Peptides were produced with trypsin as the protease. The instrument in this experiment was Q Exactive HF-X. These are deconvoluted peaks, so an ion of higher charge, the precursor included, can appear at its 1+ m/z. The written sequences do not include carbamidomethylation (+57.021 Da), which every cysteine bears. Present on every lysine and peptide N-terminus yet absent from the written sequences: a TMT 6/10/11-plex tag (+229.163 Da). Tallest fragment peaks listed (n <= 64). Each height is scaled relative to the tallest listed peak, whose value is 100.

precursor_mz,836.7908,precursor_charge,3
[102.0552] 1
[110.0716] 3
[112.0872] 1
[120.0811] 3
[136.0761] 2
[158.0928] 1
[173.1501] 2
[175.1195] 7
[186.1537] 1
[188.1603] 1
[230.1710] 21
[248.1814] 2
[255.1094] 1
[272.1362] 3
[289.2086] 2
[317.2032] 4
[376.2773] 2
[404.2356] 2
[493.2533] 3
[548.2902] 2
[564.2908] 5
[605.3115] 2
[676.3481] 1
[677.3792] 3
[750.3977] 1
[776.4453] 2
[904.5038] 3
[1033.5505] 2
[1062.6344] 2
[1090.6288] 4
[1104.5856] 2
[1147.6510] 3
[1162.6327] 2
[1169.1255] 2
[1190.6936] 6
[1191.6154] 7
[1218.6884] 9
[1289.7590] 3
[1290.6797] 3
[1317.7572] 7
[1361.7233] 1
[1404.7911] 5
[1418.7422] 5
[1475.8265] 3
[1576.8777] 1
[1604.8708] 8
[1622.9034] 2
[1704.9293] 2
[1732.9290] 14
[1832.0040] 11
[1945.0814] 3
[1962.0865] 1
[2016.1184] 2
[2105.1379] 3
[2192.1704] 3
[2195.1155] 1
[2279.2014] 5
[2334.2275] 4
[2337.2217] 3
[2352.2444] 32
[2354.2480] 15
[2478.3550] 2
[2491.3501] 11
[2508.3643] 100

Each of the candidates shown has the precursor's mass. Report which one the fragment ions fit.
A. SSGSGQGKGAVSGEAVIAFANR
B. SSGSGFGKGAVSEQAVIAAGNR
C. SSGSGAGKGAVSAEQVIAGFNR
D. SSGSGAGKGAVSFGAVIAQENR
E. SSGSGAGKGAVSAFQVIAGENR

Option C, SSGSGAGKGAVSAEQVIAGFNR.

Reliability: near certain, 99%
Peak annotations: 175.1195 [y1], 493.2533 [y4], 564.2908 [y5], 677.3792 [y6], 776.4453 [y7], 904.5038 [y8], 1033.5505 [y9], 1104.5856 [y10], 1191.6154 [y11], 1290.6797 [y12], 1361.7233 [y13], 1418.7422 [y14], 2105.1379 [y20], 2192.1704 [y21], 317.2032 [b1], 404.2356 [b2], 548.2902 [b4], 605.3115 [b5], 676.3481 [b6], 1090.6288 [b8], 1147.6510 [b9], 1218.6884 [b10], 1317.7572 [b11], 1404.7911 [b12], 1475.8265 [b13], 1604.8708 [b14], 1732.9290 [b15], 1832.0040 [b16], 1945.0814 [b17], 2016.1184 [b18], 158.0928 [y1-NH3], 272.1362 [y2-NH3], 289.2086 [a1], 1062.6344 [a8], 1190.6936 [a10], 1289.7590 [a11], 1576.8777 [a14], 1704.9293 [a15], 2508.3643 [precursor], 102.0552 [imm E], 112.0872 [imm R-NH3], 120.0811 [imm F], 230.1710 [cleaved tag]